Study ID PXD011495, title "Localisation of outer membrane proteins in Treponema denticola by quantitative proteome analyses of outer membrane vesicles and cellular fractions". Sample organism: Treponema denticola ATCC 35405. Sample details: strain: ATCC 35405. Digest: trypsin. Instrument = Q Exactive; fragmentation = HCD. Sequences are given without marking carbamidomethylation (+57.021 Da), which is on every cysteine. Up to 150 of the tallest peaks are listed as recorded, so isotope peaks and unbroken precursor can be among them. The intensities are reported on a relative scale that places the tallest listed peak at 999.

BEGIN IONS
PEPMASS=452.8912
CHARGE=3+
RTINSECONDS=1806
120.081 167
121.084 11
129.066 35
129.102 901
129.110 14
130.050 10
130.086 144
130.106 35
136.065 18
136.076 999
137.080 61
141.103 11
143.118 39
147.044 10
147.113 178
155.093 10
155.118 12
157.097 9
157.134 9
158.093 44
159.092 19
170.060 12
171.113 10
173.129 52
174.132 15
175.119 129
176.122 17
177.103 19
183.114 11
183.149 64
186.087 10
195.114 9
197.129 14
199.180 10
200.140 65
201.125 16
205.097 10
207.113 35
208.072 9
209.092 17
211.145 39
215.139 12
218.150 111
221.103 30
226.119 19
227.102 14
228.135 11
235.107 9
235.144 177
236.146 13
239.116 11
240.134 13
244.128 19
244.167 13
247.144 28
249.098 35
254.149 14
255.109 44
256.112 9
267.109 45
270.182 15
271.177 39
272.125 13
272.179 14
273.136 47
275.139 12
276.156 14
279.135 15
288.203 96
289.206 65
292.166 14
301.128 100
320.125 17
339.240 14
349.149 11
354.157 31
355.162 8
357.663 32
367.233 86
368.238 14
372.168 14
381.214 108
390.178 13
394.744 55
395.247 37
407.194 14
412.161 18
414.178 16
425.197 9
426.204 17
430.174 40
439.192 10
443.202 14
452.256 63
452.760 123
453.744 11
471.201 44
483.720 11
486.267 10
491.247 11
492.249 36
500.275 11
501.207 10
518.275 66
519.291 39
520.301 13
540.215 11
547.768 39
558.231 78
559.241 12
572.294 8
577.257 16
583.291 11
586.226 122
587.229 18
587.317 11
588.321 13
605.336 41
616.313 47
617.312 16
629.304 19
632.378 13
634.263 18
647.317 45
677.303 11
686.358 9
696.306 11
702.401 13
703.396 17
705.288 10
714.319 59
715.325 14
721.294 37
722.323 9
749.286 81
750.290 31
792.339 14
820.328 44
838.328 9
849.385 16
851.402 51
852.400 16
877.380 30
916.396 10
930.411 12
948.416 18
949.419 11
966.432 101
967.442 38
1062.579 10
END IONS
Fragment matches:
m/z 120.081: imm F
m/z 121.084: imm F iso1
m/z 129.102: y(1)-18
m/z 130.086: y(1)-17
m/z 136.076: imm Y
m/z 137.080: imm Y iso1
m/z 147.113: y(1)
m/z 177.103: int. GF-28
m/z 200.140: y(2)-18
m/z 201.125: y(2)-17
m/z 205.097: int. GF
m/z 207.113: int. YA-28
m/z 218.150: y(2)
m/z 235.107: int. YA
m/z 235.144: a(2)
m/z 236.146: a(2) iso1
m/z 239.116: int. EH-28
m/z 244.128: int. KD
m/z 249.098: int. EH-18
m/z 267.109: int. EH
m/z 273.136: b(5)-18^2+
m/z 292.166: int. YK
m/z 301.128: int. HY
m/z 320.125: int. DGF
m/z 372.168: int. HYA
m/z 381.214: y(3)
m/z 407.194: int. YKD
m/z 412.161: int. EHY-18
m/z 414.178: int. FEH
m/z 426.204: y(7)^2+
m/z 430.174: int. EHY
m/z 471.201: int. GFEH
m/z 483.720: y(8)^2+
m/z 501.207: int. EHYA
m/z 518.275: y(4)
m/z 547.768: y(9)^2+
m/z 629.304: y(10)^2+
m/z 647.317: y(5)
m/z 851.402: y(7)
m/z 852.400: y(7) iso1
m/z 948.416: y(8)-18
m/z 949.419: y(8)-18 iso1
m/z 966.432: y(8)
m/z 967.442: y(8) iso1
Best hit: VYKDGFEHYAK
Certainty: 99%
Chemical formula: C64H89N15O18 | Calculated mass: 1355.6510 Da | Mass error: +0.6 ppm | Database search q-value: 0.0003 | Protein match: DNA gyrase subunit B (gyrB, O87545) | Protein's organism: Treponema denticola | Order not shown by the fragments: G5-F6